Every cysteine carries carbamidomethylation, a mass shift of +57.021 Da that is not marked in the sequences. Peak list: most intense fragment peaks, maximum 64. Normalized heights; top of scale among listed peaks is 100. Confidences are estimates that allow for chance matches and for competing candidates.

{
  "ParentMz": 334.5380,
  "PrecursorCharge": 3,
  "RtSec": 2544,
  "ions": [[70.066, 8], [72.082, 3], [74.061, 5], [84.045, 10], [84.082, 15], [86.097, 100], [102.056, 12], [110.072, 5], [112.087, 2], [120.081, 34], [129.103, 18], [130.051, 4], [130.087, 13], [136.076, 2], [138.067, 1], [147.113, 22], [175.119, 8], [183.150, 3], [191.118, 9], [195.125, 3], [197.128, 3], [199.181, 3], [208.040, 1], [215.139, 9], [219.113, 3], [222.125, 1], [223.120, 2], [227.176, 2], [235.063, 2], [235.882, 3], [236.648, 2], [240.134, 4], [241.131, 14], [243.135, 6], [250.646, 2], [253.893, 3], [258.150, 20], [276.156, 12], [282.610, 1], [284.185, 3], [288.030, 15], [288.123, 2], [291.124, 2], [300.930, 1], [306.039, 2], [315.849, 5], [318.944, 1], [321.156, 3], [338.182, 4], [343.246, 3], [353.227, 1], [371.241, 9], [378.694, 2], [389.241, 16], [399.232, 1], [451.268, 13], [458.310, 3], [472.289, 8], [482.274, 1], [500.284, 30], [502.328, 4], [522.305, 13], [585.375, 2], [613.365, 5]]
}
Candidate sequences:
  TRLEILEK: moderate, 75%
  anything else: very low, 25%
Precursor neutral mass: 1000.592 Da
What each peak is: y1++ (74.061), E-H2O immonium (84.045), K-NH3 immonium (84.082), L/I immonium (86.097), E immonium (102.056), R-NH3 immonium (112.087), y1-H2O (129.103), y1-NH3 (130.087), y1 (147.113), y3++ (195.125), internal IL-CO (199.181), internal LE-CO (215.139), internal IL (227.176), b2-NH3 (241.131), internal LE (243.135), b4++ (250.646), y2-H2O (258.150), y2 (276.156), a3 (343.246), b3-H2O (353.227), b3 (371.241), y3 (389.241), a4 (472.289), b4-H2O (482.274), b4 (500.284), y4 (502.328), a5 (585.375), b5 (613.365)

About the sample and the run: Source organism: Homo sapiens. Conditions of this sample: time: 3 h; method: label-free. Digestion: trypsin. The spectra were recorded with HCD fragmentation.